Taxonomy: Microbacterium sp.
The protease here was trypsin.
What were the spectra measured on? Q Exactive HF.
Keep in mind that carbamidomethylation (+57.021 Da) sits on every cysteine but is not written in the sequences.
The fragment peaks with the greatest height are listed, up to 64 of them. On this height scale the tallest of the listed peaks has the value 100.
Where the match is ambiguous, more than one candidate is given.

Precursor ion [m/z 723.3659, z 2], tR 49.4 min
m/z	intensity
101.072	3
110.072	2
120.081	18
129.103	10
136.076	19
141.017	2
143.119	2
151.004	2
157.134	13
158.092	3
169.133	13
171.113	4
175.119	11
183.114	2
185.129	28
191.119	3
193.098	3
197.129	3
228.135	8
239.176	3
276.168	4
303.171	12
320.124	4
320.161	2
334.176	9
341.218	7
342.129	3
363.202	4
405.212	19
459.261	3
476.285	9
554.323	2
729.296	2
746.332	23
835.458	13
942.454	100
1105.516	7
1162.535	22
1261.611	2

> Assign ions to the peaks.
y1 +R at 175.119; y2 +T at 276.168; y3 +E at 405.212; y6 +PED at 746.332; y8 +PV at 942.454; y9 +Y at 1105.516; y10 +G at 1162.535; y11 +V at 1261.611; b2 +LA at 185.129; b4 +VG at 341.218; y1-NH3 at 158.092; a2 at 157.134; int AV-CO at 143.119; int PV-CO at 169.133; int AV at 171.113; int PV at 197.129; int AVG at 228.135; int VGY at 320.161; int PED at 342.129; immonium Y at 136.076

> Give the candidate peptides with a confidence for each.
LAVGYPVPEDETR
Chance of being right: 99%

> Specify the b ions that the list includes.
b2 and b4.